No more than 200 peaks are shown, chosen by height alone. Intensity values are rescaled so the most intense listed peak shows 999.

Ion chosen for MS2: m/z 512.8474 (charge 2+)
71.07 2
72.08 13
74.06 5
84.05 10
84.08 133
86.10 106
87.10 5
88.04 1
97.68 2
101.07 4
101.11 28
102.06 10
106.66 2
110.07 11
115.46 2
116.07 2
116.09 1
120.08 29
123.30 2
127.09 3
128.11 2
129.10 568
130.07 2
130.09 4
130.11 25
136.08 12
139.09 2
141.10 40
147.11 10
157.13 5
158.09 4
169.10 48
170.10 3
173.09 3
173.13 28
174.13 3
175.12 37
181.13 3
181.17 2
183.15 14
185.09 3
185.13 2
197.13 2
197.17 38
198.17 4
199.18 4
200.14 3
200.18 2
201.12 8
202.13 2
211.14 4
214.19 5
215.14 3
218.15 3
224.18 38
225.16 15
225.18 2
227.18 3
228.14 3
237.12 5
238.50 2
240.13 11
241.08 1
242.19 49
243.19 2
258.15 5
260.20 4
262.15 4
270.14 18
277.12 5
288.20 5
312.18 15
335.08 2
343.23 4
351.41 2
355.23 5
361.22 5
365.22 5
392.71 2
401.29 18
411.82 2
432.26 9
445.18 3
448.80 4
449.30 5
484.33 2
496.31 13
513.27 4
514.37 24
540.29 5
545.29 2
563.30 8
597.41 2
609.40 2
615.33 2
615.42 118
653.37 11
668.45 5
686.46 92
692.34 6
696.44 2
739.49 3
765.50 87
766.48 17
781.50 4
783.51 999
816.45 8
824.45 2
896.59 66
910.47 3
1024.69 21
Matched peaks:
mz,ion
74.06,T immonium
84.08,K-NH3 immonium
86.10,L/I immonium
87.10,L/I immonium 13C
101.11,a1
141.10,internal PA-CO
158.09,y1-NH3
169.10,internal PA
170.10,internal PA 13C
173.09,internal AT
175.12,y1
183.15,internal LP-CO
197.13,b4-NH3^2
199.18,internal II-CO
211.14,internal LP
214.19,a2
215.14,internal TI
224.18,b2-H2O
225.16,b2-NH3
225.18,b2-H2O 13C
227.18,internal II
242.19,b2
243.19,b2 13C
270.14,internal PAT
288.20,y2
401.29,y3
448.80,y8^2
496.31,internal PATII
597.41,y5-H2O
609.40,internal PATIIL
615.42,y5
668.45,y6-H2O
686.46,y6
765.50,y7-H2O
766.48,y7-NH3
783.51,y7
896.59,y8
1024.69,prec
Candidate: KLPATIILR
Confidence in the match: very strong
Molecular formula: C48H89N13O11
Matched intensity: 67%
Precursor neutral mass: 1023.680 Da
Order taken from the database: T5-I6

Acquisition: Sample species: Enterobacter cloacae. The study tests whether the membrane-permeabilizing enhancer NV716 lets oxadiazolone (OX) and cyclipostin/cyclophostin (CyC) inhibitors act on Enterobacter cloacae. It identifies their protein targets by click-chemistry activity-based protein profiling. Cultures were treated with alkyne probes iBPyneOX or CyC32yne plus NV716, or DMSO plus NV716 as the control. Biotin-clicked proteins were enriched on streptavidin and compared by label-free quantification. Peptides were generated by digestion with trypsin. MS/MS acquired on Q Exactive Plus. Fragment m/z values are singly charged equivalents where a charge could be assigned, and as recorded otherwise.